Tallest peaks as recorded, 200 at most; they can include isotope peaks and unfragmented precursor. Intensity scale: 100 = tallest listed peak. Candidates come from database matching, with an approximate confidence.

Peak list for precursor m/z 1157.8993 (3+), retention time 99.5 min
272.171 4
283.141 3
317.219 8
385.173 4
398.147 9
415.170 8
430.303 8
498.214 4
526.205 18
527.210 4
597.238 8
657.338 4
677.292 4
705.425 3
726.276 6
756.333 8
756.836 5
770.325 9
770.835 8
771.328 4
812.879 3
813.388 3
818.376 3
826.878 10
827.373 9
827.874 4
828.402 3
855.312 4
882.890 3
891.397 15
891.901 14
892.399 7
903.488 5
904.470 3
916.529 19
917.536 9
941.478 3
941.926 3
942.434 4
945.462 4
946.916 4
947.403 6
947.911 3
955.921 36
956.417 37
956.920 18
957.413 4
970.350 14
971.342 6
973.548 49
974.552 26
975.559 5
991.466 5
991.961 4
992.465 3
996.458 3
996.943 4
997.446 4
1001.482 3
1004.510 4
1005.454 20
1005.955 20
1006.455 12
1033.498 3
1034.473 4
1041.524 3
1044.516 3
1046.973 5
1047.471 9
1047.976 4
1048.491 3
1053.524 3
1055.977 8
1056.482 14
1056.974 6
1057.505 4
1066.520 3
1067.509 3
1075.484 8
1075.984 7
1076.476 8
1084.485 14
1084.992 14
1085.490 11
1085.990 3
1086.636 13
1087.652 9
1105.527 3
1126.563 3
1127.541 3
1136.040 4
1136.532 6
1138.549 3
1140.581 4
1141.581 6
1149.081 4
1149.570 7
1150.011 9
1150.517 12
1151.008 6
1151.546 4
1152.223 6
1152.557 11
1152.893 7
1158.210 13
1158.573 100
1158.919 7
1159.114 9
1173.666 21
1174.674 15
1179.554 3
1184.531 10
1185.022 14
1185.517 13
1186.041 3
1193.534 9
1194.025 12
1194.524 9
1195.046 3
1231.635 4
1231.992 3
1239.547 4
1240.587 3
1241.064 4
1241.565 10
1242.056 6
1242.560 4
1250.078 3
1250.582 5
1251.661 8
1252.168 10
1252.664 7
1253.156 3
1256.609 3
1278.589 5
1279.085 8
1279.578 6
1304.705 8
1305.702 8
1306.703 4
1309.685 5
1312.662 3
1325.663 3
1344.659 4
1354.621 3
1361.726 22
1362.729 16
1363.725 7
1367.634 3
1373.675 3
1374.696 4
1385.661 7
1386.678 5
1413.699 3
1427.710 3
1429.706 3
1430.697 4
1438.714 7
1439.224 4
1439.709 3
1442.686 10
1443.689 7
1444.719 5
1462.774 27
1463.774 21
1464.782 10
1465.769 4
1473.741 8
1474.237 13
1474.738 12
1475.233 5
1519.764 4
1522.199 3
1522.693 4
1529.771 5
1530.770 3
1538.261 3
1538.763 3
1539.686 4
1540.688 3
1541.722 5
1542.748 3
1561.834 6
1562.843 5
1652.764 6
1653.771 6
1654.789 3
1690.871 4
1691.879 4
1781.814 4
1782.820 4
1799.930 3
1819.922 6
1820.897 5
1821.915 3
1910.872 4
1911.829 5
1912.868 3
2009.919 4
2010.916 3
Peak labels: 317.219 y3 +GLK | 430.303 y4 +L | 705.425 y6 +FQ | 916.529 y8 +PN | 973.548 y9 +G | 1086.636 y10 +I | 1173.666 y11 +S | 1304.705 y12 +M | 1361.726 y13 +G | 1462.774 y14 +T | 1561.834 y15 +V | 1690.871 y16 +E | 1819.922 y17 +E | 1251.661 y22++ | 1373.675 y24++ +ED | 1473.741 y26++ +AE | 398.147 b3 +YD(-18.01)H | 526.205 b4 +Q | 597.238 b5 +A | 726.276 b6 +E | 855.312 b7 +E | 970.350 b8 +D | 1239.547 b10 +LR | 677.292 b11++ +N | 1539.686 b12 +W | 770.325 b12++ | 1652.764 b13 +I | 826.878 b13++ | 1781.814 b14 +E | 891.397 b14++ | 955.921 b15++ +E | 2009.919 b16 +V | 1005.454 b16++ | 1055.977 b17++ +T | 1084.485 b18++ +G | 1150.011 b19++ +M | 1193.534 b20++ +S | 1250.078 b21++ +I | 1278.589 b22++ +G | 1429.706 y25-NH3++ | 818.376 b13-NH3++ | 882.890 b14-NH3++ | 946.916 b15-H2O++ | 947.403 b15-NH3++ | 996.458 b16-H2O++ | 996.943 b16-NH3++ | 1046.973 b17-H2O++ | 1047.471 b17-NH3++ | 1075.484 b18-H2O++ | 1184.531 b20-H2O++ | 1241.064 b21-H2O++ | 1241.565 b21-NH3++ | 498.214 a4 | 1152.223 parent-NH3+++ | 657.338 PNFQLG internal | 527.210 b4 13C | 827.373 b13++ 13C | 827.874 b13++ 13C2 | 891.901 b14++ 13C | 892.399 b14++ 13C2 | 917.536 y8 13C | 947.911 b15-NH3++ 13C | 956.417 b15++ 13C | 956.920 b15++ 13C2 | 957.413 b15++ 13C3 | 974.552 y9 13C | 975.559 y9 13C2 | 997.446 b16-NH3++ 13C | 1005.955 b16++ 13C | 1006.455 b16++ 13C2 | 1047.976 b17-NH3++ 13C | 1056.482 b17++ 13C | 1075.984 b18-H2O++ 13C | 1084.992 b18++ 13C | 1085.490 b18++ 13C2 | 1085.990 b18++ 13C3 | 1150.517 b19++ 13C | 1152.557 parent-NH3+++ 13C | 1152.893 parent-NH3+++ 13C2 | 1174.674 y11 13C | 1242.056 b21-NH3++ 13C | 1242.560 b21-NH3++ 13C2 | 1250.582 b21++ 13C | 1252.168 y22++ 13C | 1252.664 y22++ 13C2 | 1253.156 y22++ 13C3 | 1279.085 b22++ 13C | 1279.578 b22++ 13C2 | 1305.702 y12 13C | 1306.703 y12 13C2 | 1362.729 y13 13C | 1363.725 y13 13C2 | 1463.774 y14 13C | 1464.782 y14 13C2 | 1474.237 y26++ 13C | 1474.738 y26++ 13C2 | 1475.233 y26++ 13C3 | 1540.688 b12 13C | 1562.843 y15 13C | 1653.771 b13 13C | 1691.879 y16 13C | 1782.820 b14 13C | 2010.916 b16 13C
Putative peptide: YD(-18.01)HQAEEDLRNWIEEVTGMSIGPNFQLGLK [85%]
Modifications: dehydration on D2
Mass error: +5.6 ppm
Bond coverage: 22 of 29
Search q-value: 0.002
Protein's organism: Homo sapiens
Measured neutral mass: 3470.676 Da

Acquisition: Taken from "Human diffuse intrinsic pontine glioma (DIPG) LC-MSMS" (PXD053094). Source organism: Homo sapiens. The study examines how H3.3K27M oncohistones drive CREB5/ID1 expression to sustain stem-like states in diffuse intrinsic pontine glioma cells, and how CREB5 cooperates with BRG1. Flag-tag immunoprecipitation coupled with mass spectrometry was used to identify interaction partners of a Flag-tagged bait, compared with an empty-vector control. Enzyme: trypsin. Note that the data were acquired on Q Exactive HF with HCD fragmentation.